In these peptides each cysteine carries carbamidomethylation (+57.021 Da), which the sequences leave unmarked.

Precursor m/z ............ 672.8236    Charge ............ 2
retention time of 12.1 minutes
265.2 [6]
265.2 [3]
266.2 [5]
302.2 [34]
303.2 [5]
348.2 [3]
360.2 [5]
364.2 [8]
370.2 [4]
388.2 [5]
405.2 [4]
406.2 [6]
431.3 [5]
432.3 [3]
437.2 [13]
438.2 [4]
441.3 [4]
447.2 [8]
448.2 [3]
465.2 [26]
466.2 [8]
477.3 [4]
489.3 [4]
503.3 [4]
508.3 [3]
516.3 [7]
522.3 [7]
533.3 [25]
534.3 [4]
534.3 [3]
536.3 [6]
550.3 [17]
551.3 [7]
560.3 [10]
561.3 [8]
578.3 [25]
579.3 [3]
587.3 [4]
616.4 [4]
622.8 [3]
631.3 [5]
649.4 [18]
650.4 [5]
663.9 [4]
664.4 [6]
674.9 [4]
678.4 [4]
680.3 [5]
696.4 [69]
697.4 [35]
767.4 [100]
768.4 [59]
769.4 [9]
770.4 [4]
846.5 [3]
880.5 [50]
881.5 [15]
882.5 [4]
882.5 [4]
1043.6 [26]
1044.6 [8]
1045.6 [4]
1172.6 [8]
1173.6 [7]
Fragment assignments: 302.2 (b3) | 388.2 (y3-NH3) | 405.2 (y3) | 437.2 (a4) | 447.2 (b4-H2O) | 465.2 (b4) | 466.2 (b4 isotope) | 516.3 (y4-NH3) | 522.3 (y8++) | 533.3 (y4) | 534.3 (y4 isotope) | 550.3 (a5) | 560.3 (b5-H2O) | 578.3 (b5) | 579.3 (b5 isotope) | 631.3 (b6-H2O) | 649.4 (b6) | 650.4 (b6 isotope) | 663.9 (p-H2O++) | 678.4 (y5-H2O) | 696.4 (y5) | 697.4 (y5 isotope) | 767.4 (y6) | 768.4 (y6 isotope) | 880.5 (y7) | 881.5 (y7 isotope) | 1043.6 (y8) | 1044.6 (y8 isotope) | 1172.6 (y9) | 1173.6 (y9 isotope)
Top hit: TAEYLAYQTER, probability 0.99
Modifications: none | Elemental formula: C59H89N15O21 | Calculated mass: 1343.6357 Da | Precursor mass error: -2.3 ppm | Backbone bonds with an ion: 7 of 10 | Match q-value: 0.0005 | Protein match: V-type proton ATPase subunit B (VMA2, P16140) | Protein's organism: Saccharomyces cerevisiae | Specificity: one end was not made by the enzyme

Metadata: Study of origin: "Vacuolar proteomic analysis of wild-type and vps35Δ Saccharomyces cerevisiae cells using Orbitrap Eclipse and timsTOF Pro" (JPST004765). Derived from Saccharomyces cerevisiae. Protein digestion was performed with trypsin. Fragment tolerance: 0.5 m/z.